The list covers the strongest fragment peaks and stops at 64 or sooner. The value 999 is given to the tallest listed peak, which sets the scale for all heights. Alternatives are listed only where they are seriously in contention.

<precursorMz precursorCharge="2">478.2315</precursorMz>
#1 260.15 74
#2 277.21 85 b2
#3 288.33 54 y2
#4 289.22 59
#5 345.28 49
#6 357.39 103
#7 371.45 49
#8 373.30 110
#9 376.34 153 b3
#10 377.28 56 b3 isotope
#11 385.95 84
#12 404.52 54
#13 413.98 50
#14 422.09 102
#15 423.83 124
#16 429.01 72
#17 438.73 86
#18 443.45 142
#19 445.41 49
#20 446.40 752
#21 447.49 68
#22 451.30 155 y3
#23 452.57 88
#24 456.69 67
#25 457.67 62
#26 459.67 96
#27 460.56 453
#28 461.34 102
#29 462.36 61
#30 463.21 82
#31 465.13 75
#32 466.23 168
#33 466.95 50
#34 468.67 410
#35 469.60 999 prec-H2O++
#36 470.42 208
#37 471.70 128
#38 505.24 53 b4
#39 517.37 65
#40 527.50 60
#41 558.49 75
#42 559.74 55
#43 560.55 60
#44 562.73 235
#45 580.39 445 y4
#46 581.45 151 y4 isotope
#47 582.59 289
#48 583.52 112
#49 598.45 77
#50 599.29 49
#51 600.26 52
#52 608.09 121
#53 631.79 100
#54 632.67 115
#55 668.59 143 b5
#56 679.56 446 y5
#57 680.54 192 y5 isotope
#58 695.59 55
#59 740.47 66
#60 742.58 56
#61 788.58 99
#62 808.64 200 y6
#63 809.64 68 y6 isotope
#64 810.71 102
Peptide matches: {"M(ox)EVEYLR": "high"}
Modified residues: oxidation on M1; Formula: C41H66N10O14S; Theoretical neutral mass: 954.4481 Da; Precursor error: +0.4 ppm; Explained intensity: 35%; Order not fixed by the main ion series: L6-R7

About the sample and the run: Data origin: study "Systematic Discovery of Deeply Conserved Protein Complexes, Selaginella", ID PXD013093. The sample is from Selaginella moellendorffii. Recorded for this sample: run type: fraction series; material: green tissue; extract: native protein extract, size exclusion chromatography; fraction: SEC fraction 05. The protein sample was treated with trypsin for digestion. Acquisition instrument: Orbitrap Fusion Lumos. Expect fragment mass errors of up to 0.5 m/z.